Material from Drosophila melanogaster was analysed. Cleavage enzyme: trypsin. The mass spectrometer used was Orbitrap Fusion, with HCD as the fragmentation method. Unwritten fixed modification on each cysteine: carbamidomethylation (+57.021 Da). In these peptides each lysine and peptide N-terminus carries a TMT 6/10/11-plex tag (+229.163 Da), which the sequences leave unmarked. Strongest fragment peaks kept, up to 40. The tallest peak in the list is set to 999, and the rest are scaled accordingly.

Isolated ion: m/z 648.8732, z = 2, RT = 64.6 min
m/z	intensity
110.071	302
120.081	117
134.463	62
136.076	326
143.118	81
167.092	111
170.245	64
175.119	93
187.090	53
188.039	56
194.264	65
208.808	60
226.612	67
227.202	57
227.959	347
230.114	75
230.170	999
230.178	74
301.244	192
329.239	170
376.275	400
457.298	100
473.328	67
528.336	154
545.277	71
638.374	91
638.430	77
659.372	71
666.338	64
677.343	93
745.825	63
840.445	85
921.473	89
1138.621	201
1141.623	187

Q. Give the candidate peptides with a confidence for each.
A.
1. VQAMFDK	98%

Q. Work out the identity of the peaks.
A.
* 120.081 = imm. F
* 230.170 = intact tag
* 301.244 = a1
* 329.239 = b1
* 376.275 = y1
* 457.298 = b2
* 528.336 = b3
* 638.374 = y3
* 659.372 = b4
* 840.445 = y5
* 921.473 = b6